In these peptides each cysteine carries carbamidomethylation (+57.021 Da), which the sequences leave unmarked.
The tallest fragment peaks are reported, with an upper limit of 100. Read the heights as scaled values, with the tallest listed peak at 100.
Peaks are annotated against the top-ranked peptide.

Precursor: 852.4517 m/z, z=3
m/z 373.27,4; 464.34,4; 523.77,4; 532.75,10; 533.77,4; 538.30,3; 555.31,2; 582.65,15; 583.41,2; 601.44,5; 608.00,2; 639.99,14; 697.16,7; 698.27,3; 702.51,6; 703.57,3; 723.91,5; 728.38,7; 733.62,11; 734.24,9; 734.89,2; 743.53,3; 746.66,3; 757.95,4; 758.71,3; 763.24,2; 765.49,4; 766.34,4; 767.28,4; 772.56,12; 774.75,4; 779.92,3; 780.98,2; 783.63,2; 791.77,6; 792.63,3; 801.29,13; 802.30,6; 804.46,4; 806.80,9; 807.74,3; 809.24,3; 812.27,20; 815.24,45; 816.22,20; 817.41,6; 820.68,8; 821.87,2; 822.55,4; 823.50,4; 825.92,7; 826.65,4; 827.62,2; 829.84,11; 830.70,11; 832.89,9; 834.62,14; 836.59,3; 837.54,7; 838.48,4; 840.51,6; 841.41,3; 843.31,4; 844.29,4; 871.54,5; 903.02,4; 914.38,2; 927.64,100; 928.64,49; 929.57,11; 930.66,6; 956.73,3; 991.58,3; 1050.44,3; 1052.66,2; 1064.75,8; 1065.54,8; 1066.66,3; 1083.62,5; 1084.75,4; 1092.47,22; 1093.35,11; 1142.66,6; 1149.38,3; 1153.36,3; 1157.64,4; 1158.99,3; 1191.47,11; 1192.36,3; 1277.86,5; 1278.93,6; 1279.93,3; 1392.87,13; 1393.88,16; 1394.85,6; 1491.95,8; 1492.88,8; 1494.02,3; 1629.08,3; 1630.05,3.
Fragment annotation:
y5: 601.44
y6: 702.51
y8: 927.64
y10^2+: 582.65
y11: 1278.93
y12: 1393.88
b11: 1277.86
b12: 1392.87
b13: 1491.95
b13^2+: 746.66
b14: 1629.08
b14^2+: 815.24
b19^2+: 1092.47
b21^2+: 1191.47
y6 isotope: 703.57
y8 isotope: 928.64
y11 isotope: 1279.93
y12 isotope: 1394.85
b13 isotope: 1492.88
b14 isotope: 1630.05
Match: LKDANRFFVADDVHPQTLDVVR
How sure: 0.99
Mods: none | Chemical formula: C114H179N33O34 | Monoisotopic mass: 2554.3292 Da | Mass error: +1.6 ppm | Bonds covered: 9 of 21 | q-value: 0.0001 | Observed mass: 2554.333 Da | Stretches of unproven order: L1-A10, P15-Q16, L18-D19

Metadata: Digestion was done with trypsin. MS instrument: LTQ Orbitrap Elite | fragmentation: CID. Fragment m/z values are accurate only to about 0.5.